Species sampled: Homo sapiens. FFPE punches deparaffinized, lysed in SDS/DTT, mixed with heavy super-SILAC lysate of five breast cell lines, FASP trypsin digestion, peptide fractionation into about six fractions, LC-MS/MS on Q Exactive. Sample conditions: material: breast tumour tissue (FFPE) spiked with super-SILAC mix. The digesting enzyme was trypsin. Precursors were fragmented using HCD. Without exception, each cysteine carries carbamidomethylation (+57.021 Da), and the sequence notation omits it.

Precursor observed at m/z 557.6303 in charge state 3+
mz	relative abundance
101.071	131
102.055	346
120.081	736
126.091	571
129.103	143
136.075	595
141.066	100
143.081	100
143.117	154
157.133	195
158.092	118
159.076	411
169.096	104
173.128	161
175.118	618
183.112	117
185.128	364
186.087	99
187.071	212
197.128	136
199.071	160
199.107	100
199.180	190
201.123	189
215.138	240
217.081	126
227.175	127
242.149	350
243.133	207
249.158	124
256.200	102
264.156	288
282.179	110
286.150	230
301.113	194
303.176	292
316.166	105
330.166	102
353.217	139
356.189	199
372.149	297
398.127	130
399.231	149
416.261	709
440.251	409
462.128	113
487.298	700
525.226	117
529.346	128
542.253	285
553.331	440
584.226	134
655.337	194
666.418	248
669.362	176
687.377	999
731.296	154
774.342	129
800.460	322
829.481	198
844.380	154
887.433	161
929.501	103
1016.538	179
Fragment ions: 175.118 is y(1) +R | 303.176 is y(2) +Q | 416.261 is y(3) +L | 487.298 is y(4) +A | 687.377 is y(6) +EA | 800.460 is y(7) +L | 929.501 is y(8) +E | 1016.538 is y(9) +S | 187.071 is b(2) +DA | 301.113 is b(3) +N | 372.149 is b(4) +A | 542.253 is b(5) +K(ac) | 655.337 is b(6) +L | 158.092 is y(1)-NH3 | 286.150 is y(2)-NH3 | 399.231 is y(3)-NH3 | 669.362 is y(6)-H2O | 525.226 is b(5)-NH3 | 159.076 is a(2) | 143.081 is internal AA | 157.133 is internal AL-CO | 173.128 is internal LS-CO | 183.112 is internal LS-H2O | 185.128 is internal AL | 186.087 is internal AN | 199.071 is internal SE-H2O | 201.123 is internal LS | 215.138 is internal EL-CO | 217.081 is internal SE | 242.149 is internal AK(ac) | 243.133 is internal EL | 330.166 is internal LSE | 356.189 is internal NAK(ac) | 101.071 is immonium Q | 102.055 is immonium E | 126.091 is immonium K(ac)-NH3 | 143.117 is immonium K(ac)
Best hit: DANAK(ac)LSELEAALQR (prob. 90%); else (ac)-DANAKLSELEAALQR (prob. 10%)
Molecular formula: C70H119N21O26
Precursor error: +3.3 ppm
Organism: Homo sapiens
Neutral mass: 1669.869 Da
Residues the ladder does not order: D1-A2, E10-A11